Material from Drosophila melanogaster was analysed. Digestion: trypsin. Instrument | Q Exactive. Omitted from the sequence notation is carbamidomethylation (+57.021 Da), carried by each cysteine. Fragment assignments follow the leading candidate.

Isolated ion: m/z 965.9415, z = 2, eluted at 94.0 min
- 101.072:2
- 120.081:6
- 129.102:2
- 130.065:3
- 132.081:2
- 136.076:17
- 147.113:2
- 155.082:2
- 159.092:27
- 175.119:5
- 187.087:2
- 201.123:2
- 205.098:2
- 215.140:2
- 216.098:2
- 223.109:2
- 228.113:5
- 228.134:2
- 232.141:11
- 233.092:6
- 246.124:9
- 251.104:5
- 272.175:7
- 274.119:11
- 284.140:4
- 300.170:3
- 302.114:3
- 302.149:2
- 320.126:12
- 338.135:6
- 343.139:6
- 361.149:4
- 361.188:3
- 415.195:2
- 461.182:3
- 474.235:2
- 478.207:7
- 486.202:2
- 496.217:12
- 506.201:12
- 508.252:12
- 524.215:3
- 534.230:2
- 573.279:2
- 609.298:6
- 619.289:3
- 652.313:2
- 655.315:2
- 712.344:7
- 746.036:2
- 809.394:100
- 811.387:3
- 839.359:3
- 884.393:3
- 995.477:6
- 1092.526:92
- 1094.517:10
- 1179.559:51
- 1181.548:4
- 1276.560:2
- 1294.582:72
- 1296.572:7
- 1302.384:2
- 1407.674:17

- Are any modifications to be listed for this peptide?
  No reportable modification.

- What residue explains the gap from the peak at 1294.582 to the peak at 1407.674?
  The spacing of 113.092 matches leucine or isoleucine (L/I), whose residue mass is 113.084.

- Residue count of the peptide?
  The peptide has 16 residues.

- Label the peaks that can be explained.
  175.12	y1
232.14	y2
361.19	y3
508.25	y4
655.32	y5
712.34	y6
809.39	y7
995.48	y8
1092.53	y9
1179.56	y10
1294.58	y11
1407.67	y12
251.10	b2
338.14	b3
524.22	b4
839.36	b7
1276.56	b11
233.09	b2-H2O
320.13	b3-H2O
506.20	b4-H2O
619.29	b5-H2O
223.11	a2
496.22	a4
155.08	int PG
205.10	int GF
246.12	int SW-CO
272.18	int WI-CO
274.12	int SW
284.14	int PW
300.17	int WI
302.15	int PGF
343.14	int SSW-H2O
361.15	int SSW
415.20	int WID
474.24	int SSWI
486.20	int DSPW
120.08	F immonium
136.08	Y immonium
159.09	W immonium

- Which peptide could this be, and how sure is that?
  YSSWIDSPWPGFFEGR (prob. 99%)

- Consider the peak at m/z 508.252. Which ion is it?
  The ion y4 accounts for m/z 508.252: the last 4 residues (FEGR), charge 1+.

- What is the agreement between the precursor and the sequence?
  Taking 965.9416 as the calculated m/z, the error equals -0.1 ppm.

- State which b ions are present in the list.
  b2, b3, b4, b7 and b11.

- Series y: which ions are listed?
  y1, y2, y3, y4, y5, y6, y7, y8, y9, y10, y11 and y12.